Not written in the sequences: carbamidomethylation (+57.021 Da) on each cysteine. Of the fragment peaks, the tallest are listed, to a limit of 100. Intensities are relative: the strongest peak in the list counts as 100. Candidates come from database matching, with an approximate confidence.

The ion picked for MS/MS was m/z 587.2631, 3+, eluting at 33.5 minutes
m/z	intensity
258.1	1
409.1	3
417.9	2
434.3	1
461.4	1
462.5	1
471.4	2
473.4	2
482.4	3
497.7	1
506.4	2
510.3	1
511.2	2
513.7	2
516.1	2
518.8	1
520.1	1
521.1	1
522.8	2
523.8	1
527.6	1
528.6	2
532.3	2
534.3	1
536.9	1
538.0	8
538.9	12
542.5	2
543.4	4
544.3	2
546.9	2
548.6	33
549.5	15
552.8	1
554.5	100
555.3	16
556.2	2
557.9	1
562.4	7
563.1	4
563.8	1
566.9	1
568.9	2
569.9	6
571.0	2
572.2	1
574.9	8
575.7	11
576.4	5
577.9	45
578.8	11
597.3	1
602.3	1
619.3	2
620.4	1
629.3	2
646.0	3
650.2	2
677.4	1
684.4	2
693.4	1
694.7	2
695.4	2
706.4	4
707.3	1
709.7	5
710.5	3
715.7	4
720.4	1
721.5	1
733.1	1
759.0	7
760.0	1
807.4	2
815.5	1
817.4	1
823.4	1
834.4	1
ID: NEKS(ph)EEEQSSASVKK [99%]
Modifications: phosphorylation on S4 | Chemical formula: C67H115N20O33P | Matched intensity: 31% | From protein: Heterogeneous nuclear ribonucleoproteins C1/C2 (Hnrnpc, Q9Z204) | Organism: Mus musculus | Precursor neutral mass: 1758.767 Da
Annotated peaks: 482.4 y9^2, 538.9 b14^3 or b4, 546.9 y10^2, 554.5 parent-H3PO4^3, 646.0 y12-H3PO4^2, 706.4 y7, 707.3 y7 isotope

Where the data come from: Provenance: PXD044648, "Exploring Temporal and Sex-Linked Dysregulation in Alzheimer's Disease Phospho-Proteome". Material from Mus musculus was analysed. Conditions of this sample: material: hippocampus; time: 9 months of age; extract: TiO2-enriched phosphopeptides. Cleavage enzyme: trypsin. Which instrument and fragmentation? LTQ Orbitrap Elite and CID. MS2 resolution: low (0.5 m/z tolerance).